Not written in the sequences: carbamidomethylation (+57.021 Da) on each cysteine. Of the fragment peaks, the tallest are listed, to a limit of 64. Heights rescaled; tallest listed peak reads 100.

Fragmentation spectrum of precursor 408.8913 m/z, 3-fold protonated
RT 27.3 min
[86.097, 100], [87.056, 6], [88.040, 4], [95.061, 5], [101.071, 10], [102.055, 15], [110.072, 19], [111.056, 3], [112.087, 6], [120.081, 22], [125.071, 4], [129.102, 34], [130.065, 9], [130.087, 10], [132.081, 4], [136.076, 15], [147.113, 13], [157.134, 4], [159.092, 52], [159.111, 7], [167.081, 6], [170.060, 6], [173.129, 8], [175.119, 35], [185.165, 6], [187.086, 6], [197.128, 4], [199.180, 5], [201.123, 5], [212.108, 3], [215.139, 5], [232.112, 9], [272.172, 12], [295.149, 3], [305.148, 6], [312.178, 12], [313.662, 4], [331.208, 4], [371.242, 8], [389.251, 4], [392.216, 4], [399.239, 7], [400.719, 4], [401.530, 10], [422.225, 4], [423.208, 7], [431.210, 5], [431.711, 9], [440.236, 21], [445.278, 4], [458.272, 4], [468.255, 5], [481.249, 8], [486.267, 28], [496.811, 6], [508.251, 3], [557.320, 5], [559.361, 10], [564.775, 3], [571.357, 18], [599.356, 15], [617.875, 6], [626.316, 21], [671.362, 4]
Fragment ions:
| m/z | ion |
|---|---|
| 86.10 | imm(L/I) |
| 101.07 | imm(Q) |
| 102.06 | imm(E) |
| 110.07 | imm(H) |
| 112.09 | imm(R-NH3) |
| 159.09 | imm(W) |
| 173.13 | int. SI-CO |
| 175.12 | y1 |
| 201.12 | int. SI |
| 212.11 | y3-NH3++ |
| 295.15 | y2-NH3 |
| 305.15 | y4-NH3++ |
| 312.18 | y2 |
| 313.66 | y4++ |
| 371.24 | a3 |
| 399.24 | b3 |
| 422.23 | y3-H2O |
| 423.21 | y3-NH3 |
| 440.24 | y3 |
| 458.27 | a4 |
| 468.26 | b4-H2O |
| 486.27 | b4 |
| 571.36 | a5 |
| 599.36 | b5 |
| 626.32 | y4 |
Proposed peptides:
#1 RLESIWQHR, probability 99%
Modifications: none | Molecular formula: C54H85N19O14 | Calculated monoisotopic mass: 1223.6523 Da | Explained intensity: 59% | Bonds covered: 6 of 8 | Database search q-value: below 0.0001

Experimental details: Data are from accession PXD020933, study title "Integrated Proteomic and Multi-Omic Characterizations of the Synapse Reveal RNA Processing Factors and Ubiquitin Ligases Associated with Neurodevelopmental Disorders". The study's record names Homo sapiens and Mus musculus. Enzyme: trypsin. Run on Q Exactive, fragmented with HCD.